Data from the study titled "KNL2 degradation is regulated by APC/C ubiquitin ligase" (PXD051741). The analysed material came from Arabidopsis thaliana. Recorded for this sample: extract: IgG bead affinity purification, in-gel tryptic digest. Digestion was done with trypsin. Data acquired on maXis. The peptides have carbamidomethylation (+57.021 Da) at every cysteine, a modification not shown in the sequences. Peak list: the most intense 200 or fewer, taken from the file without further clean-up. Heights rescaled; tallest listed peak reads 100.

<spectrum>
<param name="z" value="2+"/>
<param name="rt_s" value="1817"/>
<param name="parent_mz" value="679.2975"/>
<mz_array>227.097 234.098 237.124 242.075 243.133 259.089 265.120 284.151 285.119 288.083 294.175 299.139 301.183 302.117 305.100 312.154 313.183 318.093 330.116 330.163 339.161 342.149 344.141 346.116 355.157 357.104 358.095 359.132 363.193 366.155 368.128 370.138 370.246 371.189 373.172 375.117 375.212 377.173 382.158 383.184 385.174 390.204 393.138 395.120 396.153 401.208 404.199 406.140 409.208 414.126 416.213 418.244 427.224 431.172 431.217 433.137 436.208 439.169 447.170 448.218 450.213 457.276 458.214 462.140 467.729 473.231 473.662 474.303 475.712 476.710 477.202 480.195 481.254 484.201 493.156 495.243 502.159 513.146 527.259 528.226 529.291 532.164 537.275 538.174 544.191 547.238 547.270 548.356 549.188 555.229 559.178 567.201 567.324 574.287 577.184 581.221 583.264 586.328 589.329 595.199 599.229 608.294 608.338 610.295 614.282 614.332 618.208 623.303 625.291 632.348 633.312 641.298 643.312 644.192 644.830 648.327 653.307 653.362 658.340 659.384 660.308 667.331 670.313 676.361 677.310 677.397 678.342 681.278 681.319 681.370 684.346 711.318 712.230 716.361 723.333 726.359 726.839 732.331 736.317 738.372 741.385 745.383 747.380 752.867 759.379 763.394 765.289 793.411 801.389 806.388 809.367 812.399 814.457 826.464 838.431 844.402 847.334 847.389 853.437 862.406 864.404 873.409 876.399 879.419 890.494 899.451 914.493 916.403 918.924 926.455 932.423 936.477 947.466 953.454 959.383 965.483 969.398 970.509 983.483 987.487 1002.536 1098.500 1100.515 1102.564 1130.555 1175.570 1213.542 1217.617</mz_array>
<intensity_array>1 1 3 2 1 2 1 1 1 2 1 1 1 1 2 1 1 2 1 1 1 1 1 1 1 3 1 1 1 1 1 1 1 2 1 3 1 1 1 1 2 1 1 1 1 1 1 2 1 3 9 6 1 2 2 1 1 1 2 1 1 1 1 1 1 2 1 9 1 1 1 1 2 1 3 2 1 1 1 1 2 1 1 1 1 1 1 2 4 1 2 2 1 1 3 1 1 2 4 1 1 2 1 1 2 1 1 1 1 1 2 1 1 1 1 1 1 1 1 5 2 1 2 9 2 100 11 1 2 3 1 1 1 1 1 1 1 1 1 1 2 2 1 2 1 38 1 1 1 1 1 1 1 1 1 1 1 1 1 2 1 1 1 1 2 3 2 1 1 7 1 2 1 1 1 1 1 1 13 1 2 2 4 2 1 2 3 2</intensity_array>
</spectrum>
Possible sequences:
#1 GSDDGYSSDSVLR, very high
Chemical formula: C54H84N16O25; Theoretical neutral mass: 1356.5794 Da; Error: +0.8 ppm; Matched intensity: 25%; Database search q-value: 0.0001; Observed mass: 1356.580 Da; Residues the ladder does not order: G1-S2, S10-R13
Peaks accounted for:
242.075: b3-H2O
288.083: int. DDG
318.093: int. SDD
357.104: b4-H2O
370.246: y3-NH3
375.117: b4
414.126: b5-H2O
457.276: y4-NH3
474.303: y4
567.201: a6
577.184: b6-H2O
589.329: y5
595.199: b6
676.361: y6
745.383: y7-H2O
763.394: y7
926.455: y8
983.483: y9
1098.500: y10
1213.542: y11